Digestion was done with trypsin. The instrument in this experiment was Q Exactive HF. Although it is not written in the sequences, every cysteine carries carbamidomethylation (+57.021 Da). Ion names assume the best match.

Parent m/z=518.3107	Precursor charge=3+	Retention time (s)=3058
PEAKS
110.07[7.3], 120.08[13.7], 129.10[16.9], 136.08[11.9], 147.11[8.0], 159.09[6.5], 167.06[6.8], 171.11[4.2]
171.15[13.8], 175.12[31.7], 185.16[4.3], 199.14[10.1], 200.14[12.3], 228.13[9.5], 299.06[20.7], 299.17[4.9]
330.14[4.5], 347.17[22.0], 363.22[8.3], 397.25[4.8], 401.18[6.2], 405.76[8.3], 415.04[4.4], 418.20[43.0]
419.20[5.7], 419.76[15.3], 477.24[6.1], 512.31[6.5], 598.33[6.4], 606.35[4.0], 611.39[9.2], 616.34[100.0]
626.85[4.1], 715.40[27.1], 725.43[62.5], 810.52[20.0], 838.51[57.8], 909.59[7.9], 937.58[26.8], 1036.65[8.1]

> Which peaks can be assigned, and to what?
175.12 y1, 347.17 y3, 418.20 y4, 616.34 y6, 715.40 y7, 512.31 b4, 611.39 b5, 725.43 b6, 363.22 b6++, 838.51 b7, 419.76 b7++, 937.58 b8, 1036.65 b9, 330.14 y3-NH3, 401.18 y4-NH3, 598.33 y6-H2O, 810.52 a7, 909.59 a8, 171.11 internal-VA, 171.15 internal-VV-CO, 199.14 internal-VV, 200.14 internal-NL-CO, 228.13 internal-NL

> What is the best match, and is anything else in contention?
1. LRELVNLVVVAGDR [99%]

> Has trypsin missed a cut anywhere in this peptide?
n = 1; after R2.

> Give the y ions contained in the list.
y1, y3, y4, y6 and y7.

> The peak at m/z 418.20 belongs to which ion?
For m/z 418.20, the assignment is y4: the last 4 residues (AGDR), charge 1+.